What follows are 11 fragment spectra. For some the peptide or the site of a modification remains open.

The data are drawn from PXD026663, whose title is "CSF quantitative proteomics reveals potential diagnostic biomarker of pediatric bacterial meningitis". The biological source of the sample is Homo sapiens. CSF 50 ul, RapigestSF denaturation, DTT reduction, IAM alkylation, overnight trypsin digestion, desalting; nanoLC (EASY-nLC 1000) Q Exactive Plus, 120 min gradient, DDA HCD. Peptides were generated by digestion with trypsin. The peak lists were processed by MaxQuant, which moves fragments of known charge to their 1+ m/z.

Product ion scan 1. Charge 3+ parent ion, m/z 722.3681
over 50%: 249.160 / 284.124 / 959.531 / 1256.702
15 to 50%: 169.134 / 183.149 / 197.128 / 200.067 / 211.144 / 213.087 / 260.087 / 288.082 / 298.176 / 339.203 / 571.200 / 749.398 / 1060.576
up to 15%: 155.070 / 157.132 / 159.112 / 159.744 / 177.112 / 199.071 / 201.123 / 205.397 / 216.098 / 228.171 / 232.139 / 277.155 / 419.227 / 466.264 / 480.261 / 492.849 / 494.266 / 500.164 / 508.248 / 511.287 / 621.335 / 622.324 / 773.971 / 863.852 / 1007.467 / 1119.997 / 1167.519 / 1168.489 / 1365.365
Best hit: (cam)-DDPDAPLQPVTPLQLFEGR
Conf.: 45%
Other candidates: DD(cam)PDAPLQPVTPLQLFEGR, probability 15%; D(cam)DPDAPLQPVTPLQLFEGR, probability 15%
These differ only in where the modification sits.
Observed mass: 2164.082 Da
Fragment matches, taking the likeliest candidate: {"232.139": "y(2)", "508.248": "y(4)", "621.335": "y(5)", "749.398": "y(6)", "959.531": "y(8)", "480.261": "y(8)++", "1060.576": "y(9)", "1256.702": "y(11)", "288.082": "b(2)", "500.164": "b(4)", "571.200": "b(5)", "260.087": "a(2)", "169.134": "int(PV-CO)", "183.149": "int(PL-CO)", "197.128": "int(PV)", "201.123": "int(VT)", "211.144": "int(PL)", "213.087": "int(DP)", "284.124": "int(PDA)", "298.176": "int(PVT)", "339.203": "int(PLQ)"}

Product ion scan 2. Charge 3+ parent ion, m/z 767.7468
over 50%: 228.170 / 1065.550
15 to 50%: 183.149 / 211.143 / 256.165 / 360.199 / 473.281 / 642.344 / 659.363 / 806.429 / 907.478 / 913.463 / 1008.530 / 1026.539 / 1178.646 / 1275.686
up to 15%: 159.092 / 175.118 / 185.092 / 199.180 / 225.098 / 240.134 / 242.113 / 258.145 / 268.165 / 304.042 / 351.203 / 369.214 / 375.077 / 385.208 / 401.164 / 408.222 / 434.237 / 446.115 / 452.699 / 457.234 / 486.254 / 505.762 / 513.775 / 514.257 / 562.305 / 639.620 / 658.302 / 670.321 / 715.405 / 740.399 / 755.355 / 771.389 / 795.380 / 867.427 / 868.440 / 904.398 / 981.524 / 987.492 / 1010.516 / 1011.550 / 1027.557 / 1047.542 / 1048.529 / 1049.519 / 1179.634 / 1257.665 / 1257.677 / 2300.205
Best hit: (cam)-VVEKPSTDLPLGTTFWLGQR
Conf.: 65%
Other candidates: none
Observed mass: 2300.219 Da
Fragment matches: {"175.118": "y(1)", "360.199": "y(3)", "473.281": "y(4)", "659.363": "y(5)", "806.429": "y(6)", "907.478": "y(7)", "1008.530": "y(8)", "1065.550": "y(9)", "1178.646": "y(10)", "1275.686": "y(11)", "256.165": "b(2)", "385.208": "b(3)", "913.463": "b(8)", "457.234": "b(8)++", "1026.539": "b(9)", "513.775": "b(9)++", "562.305": "b(10)++", "642.344": "y(5)-NH3", "1047.542": "y(9)-H2O", "1048.529": "y(9)-NH3", "1257.677": "y(11)-H2O", "228.170": "a(2)", "183.149": "int(LP-CO)", "185.092": "int(PS)", "211.143": "int(LP)", "240.134": "int(EK-H2O)", "258.145": "int(EK)", "268.165": "int(PLG)", "369.214": "int(PLGT)", "401.164": "int(PSTD)", "159.092": "W immonium"}

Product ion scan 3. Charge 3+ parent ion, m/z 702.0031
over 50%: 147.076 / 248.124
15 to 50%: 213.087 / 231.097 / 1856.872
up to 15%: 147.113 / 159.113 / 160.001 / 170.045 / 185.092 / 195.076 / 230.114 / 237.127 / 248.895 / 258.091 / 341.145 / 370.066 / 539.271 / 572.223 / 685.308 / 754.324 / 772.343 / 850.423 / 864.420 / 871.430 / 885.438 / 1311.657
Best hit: C(cam)RGQ(-nh3)SISVTSIRPC(cam)AAETQ
Conf.: 35%
Other candidates: none
Observed mass: 2102.987 Da
Fragment matches: {"147.076": "y(1)", "248.124": "y(2)", "572.223": "b(5)", "685.308": "b(6)", "772.343": "b(7)", "864.420": "b(16)++", "1856.872": "b(17)", "230.114": "y(2)-H2O", "231.097": "y(2)-NH3", "754.324": "b(7)-H2O", "1311.657": "b(12)-NH3", "258.091": "int(PC(cam))"}

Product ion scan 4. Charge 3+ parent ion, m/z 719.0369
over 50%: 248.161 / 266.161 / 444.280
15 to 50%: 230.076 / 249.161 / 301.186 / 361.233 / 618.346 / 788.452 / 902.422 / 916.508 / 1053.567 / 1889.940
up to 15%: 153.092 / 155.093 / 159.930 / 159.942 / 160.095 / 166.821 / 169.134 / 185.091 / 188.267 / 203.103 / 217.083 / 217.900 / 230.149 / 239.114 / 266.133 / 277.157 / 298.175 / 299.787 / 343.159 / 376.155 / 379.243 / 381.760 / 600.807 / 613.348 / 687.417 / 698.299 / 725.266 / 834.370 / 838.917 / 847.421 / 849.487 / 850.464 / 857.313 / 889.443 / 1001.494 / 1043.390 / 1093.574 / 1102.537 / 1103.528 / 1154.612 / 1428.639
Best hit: no confident match
Observed mass: 2154.089 Da

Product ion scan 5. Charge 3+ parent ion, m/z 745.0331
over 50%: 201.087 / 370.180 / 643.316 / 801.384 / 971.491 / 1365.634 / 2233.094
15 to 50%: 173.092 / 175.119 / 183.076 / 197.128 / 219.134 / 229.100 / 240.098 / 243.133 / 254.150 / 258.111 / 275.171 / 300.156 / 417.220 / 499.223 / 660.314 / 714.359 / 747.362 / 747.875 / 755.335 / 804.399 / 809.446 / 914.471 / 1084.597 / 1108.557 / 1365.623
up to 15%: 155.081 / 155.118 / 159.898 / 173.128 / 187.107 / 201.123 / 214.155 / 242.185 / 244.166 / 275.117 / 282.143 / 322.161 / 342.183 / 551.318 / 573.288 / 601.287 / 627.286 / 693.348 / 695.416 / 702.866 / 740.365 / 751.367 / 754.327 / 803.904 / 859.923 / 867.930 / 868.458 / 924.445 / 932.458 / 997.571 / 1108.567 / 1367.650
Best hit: C(pyrocam)LLEQLKPC(cam)HGLSAPENGAR
Conf.: 70%
Other candidates: none
Observed mass: 2232.077 Da
Fragment matches: {"175.119": "y(1)", "417.220": "y(4)", "643.316": "y(6)", "322.161": "y(6)++", "714.359": "y(7)", "801.384": "y(8)", "914.471": "y(9)", "971.491": "y(10)", "1108.557": "y(11)", "1365.634": "y(13)", "747.362": "y(14)++", "803.904": "y(15)++", "867.930": "y(16)++", "932.458": "y(17)++", "370.180": "b(3)", "499.223": "b(4)", "627.286": "b(5)", "740.365": "b(6)", "868.458": "b(7)", "660.314": "b(11)++", "751.367": "b(13)-H2O++", "229.100": "a(2)", "342.183": "a(3)", "2233.094": "p", "173.128": "int(LS-CO)", "201.123": "int(LS)", "240.098": "int(EQ-H2O)", "242.185": "int(LK)", "243.133": "int(LE)", "258.111": "int(EQ)"}

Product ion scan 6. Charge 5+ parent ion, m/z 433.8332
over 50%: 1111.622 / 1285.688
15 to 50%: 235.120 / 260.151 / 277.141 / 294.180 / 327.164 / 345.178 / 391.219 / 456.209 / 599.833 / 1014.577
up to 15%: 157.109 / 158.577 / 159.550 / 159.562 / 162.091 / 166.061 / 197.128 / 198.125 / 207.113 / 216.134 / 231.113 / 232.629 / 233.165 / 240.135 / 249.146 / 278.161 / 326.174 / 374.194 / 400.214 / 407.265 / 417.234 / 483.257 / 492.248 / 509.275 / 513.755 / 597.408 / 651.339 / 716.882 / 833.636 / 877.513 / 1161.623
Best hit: SKEFQLFSSPHGK(cam)DLLFK
Conf.: 50%
Other candidates: SKEFQLFSSPHGKD(cam)LLFK, probability 20%
These differ only in where the modification sits.
Observed mass: 2164.130 Da
Fragment matches, taking the likeliest candidate: {"294.180": "y(2)", "407.265": "y(3)", "877.513": "y(7)", "1014.577": "y(8)", "1111.622": "y(9)", "599.833": "y(10)++", "1285.688": "y(11)", "716.882": "y(12)++", "216.134": "b(2)", "345.178": "b(3)", "492.248": "b(4)", "198.125": "b(2)-H2O", "327.164": "b(3)-H2O", "235.120": "int(PH)"}

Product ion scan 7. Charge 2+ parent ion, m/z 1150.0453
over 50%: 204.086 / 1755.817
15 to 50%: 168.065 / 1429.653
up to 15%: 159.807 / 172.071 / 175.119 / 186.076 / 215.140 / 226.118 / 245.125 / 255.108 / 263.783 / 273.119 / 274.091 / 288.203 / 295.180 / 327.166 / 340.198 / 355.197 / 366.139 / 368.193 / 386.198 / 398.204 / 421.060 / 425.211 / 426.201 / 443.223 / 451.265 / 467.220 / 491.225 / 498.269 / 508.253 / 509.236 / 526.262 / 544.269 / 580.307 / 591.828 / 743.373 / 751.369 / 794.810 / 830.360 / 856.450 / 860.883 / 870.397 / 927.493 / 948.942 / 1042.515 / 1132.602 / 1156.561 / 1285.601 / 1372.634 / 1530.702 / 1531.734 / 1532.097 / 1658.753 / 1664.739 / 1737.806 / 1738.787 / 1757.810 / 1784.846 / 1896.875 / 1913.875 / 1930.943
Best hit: (cam)-GGTLGTPQTGSENDALYEYLR
Conf.: 55%
Other candidates: none
Observed mass: 2298.076 Da
Fragment matches: {"175.119": "y(1)", "288.203": "y(2)", "451.265": "y(3)", "580.307": "y(4)", "743.373": "y(5)", "856.450": "y(6)", "927.493": "y(7)", "1042.515": "y(8)", "1156.561": "y(9)", "1285.601": "y(10)", "1372.634": "y(11)", "1429.653": "y(12)", "1530.702": "y(13)", "1658.753": "y(14)", "1755.817": "y(15)", "1913.875": "y(17)", "172.071": "b(2)", "273.119": "b(3)", "386.198": "b(4)", "443.223": "b(5)", "544.269": "b(6)", "1737.806": "y(15)-H2O", "1738.787": "y(15)-NH3", "1896.875": "y(17)-NH3", "948.942": "y(17)-NH3++", "255.108": "b(3)-H2O", "368.193": "b(4)-H2O", "425.211": "b(5)-H2O", "526.262": "b(6)-H2O", "751.369": "b(8)-H2O", "245.125": "a(3)", "215.140": "int(TL)", "226.118": "int(PQ)", "327.166": "int(TPQ)"}

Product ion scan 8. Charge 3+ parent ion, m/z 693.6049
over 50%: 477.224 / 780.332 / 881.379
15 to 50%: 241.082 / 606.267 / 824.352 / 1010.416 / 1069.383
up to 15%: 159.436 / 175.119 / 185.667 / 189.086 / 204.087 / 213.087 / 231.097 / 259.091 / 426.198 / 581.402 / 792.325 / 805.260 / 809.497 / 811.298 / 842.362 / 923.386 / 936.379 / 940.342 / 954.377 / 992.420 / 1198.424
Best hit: KAENS(ph)SNEEETSSEGNMR
Conf.: 55%
Other candidates: KAENSS(ph)NEEETSSEGNMR, probability 35%
These differ only in where the modification sits.
Observed mass: 2077.793 Da
Fragment matches, taking the likeliest candidate: {"175.119": "y(1)", "477.224": "y(4)", "606.267": "y(5)", "780.332": "y(7)", "881.379": "y(8)", "1010.416": "y(9)", "811.298": "b(7)", "940.342": "b(8)", "1069.383": "b(9)", "1198.424": "b(10)", "426.198": "b(4)-NH3", "842.362": "b(8)-H3PO4", "189.086": "int(TS)", "213.087": "int(ET-H2O)", "231.097": "int(ET)", "241.082": "int(EE-H2O)", "259.091": "int(EE)"}

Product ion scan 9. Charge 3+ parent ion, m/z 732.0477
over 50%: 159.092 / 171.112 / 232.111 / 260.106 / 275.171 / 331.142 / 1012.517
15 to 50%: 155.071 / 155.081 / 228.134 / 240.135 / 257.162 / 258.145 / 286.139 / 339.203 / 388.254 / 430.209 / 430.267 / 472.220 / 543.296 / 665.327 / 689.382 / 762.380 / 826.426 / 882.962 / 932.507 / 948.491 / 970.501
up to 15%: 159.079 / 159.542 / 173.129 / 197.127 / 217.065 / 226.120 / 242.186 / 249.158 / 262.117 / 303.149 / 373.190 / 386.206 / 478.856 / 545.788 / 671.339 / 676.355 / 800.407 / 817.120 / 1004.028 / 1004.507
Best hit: AVC(cam)VLKGDGPVQGIINFEQK with a sodium ion in place of a proton (+21.982 Da) (unlocalised)
Conf.: 40%
Other candidates: none
Observed mass: 2193.121 Da
Fragment matches: {"275.171": "y(2)", "800.407": "y(6)", "970.501": "y(8)", "676.355": "y(12)++", "762.380": "y(14)++", "826.426": "y(15)++", "882.962": "y(16)++", "932.507": "y(17)++", "1012.517": "y(18)++", "171.112": "b(2)", "331.142": "b(3)", "430.209": "b(4)", "543.296": "b(5)", "257.162": "y(2)-H2O", "258.145": "y(2)-NH3", "303.149": "a(3)", "155.081": "int(GP)", "197.127": "int(PV)", "228.134": "int(VQ)", "232.111": "int(VC(cam)-CO)", "242.186": "int(LK)", "260.106": "int(VC(cam))", "262.117": "int(NF)", "373.190": "int(C(cam)VL)"}

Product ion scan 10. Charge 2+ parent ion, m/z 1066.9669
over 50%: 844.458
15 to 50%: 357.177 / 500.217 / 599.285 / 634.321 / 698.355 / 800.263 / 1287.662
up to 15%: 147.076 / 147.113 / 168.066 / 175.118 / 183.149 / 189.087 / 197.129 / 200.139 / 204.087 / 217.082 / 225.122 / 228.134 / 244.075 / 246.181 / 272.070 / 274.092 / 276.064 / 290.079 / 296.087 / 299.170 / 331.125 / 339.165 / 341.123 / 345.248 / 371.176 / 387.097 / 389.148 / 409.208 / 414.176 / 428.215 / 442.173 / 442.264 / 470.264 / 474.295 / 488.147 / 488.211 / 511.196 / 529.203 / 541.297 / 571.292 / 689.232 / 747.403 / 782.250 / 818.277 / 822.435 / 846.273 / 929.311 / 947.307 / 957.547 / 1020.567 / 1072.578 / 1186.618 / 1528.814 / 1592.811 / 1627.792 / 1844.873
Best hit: EC(cam)DTD(-h2o)GWTNDIPIC(cam)EVVK
Conf.: 60%
Other candidates: EC(cam)D(-h2o)TDGWTNDIPIC(cam)EVVK, probability 20%
These differ only in where the modification sits.
Observed mass: 2131.919 Da
Fragment matches, taking the likeliest candidate: {"147.113": "y(1)", "246.181": "y(2)", "345.248": "y(3)", "474.295": "y(4)", "634.321": "y(5)", "747.403": "y(6)", "844.458": "y(7)", "957.547": "y(8)", "1072.578": "y(9)", "1186.618": "y(10)", "1287.662": "y(11)", "1627.792": "y(14)", "290.079": "b(2)", "846.273": "b(7)", "947.307": "b(8)", "272.070": "b(2)-H2O", "387.097": "b(3)-H2O", "488.147": "b(4)-H2O", "929.311": "b(8)-H2O", "818.277": "a(7)", "189.087": "int(DT-CO)", "217.082": "int(DT)", "276.064": "int(C(cam)D)", "331.125": "int(TND)", "341.123": "int(D(-h2o)GW)", "371.176": "int(PIC(cam))", "389.148": "int(C(cam)EV)", "442.173": "int(TD(-h2o)GW)", "500.217": "int(PIC(cam)E)", "599.285": "int(PIC(cam)EV)", "698.355": "int(PIC(cam)EVV)"}

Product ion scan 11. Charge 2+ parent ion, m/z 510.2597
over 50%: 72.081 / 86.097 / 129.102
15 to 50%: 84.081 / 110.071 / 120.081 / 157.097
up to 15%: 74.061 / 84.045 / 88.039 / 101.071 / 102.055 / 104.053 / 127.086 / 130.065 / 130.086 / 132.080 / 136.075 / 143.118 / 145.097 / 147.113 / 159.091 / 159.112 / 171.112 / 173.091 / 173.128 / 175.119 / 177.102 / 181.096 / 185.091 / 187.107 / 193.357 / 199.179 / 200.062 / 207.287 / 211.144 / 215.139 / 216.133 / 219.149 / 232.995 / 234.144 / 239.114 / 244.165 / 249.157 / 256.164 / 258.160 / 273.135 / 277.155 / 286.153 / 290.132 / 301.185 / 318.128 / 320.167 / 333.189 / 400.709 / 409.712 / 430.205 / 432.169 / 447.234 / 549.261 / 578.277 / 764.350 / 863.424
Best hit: GVVWMNWK
Conf.: 99%
Other candidates: none
Observed mass: 1018.505 Da; Specificity: one end was not made by the enzyme
Fragment matches: {"147.113": "y(1)", "333.189": "y(2)", "447.234": "y(3)", "578.277": "y(4)", "764.350": "y(5)", "863.424": "y(6)", "157.097": "b(2)", "256.164": "b(3)", "130.086": "y(1)-NH3", "430.205": "y(3)-NH3", "129.102": "a(2)", "258.160": "int(VW-CO)", "286.153": "int(VW)", "290.132": "int(WM-CO)", "318.128": "int(WM)", "432.169": "int(WMN)", "72.081": "V immonium", "84.081": "K-NH3 immonium", "104.053": "M immonium", "159.091": "W immonium"}